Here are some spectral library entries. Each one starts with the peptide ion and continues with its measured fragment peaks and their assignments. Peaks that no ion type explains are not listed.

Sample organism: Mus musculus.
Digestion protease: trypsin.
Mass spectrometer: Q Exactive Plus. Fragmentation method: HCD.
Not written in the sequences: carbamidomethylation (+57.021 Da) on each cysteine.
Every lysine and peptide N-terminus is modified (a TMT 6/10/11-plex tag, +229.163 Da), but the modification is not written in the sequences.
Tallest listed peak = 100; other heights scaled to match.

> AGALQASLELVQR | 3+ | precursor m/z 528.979
101.071 20 imm(Q)
158.092 3 y(1)-NH3+
173.128 14 internal SL-CO
175.118 26 y(1)+
201.123 7 internal SL
215.138 6 internal LE-CO
228.134 5 internal VQ
230.169 13 intact tag
242.149 4 internal LQ
243.133 10 internal LE
273.211 2 a(1)+
286.150 13 y(2)-NH3+
301.206 5 b(1)+
303.176 10 y(2)+
330.165 7 internal SLE
356.218 2 internal LEL
358.227 12 b(2)+
385.218 3 y(3)-NH3+
401.202 2 internal ASLE
401.270 14 a(3)+
402.245 17 y(3)+
429.265 100 b(3)+
498.302 2 y(4)-NH3+
514.354 9 a(4)+
515.328 30 y(4)+
542.348 58 b(4)+
626.361 4 y(5)-H2O+
642.412 4 a(5)+
644.370 33 y(5)+
670.405 21 b(5)+
741.444 6 b(6)+
757.453 15 y(6)+
810.464 13 b(7)-H2O+
828.474 7 b(7)+
844.485 18 y(7)+
915.522 15 y(8)+
Match confidence: 99%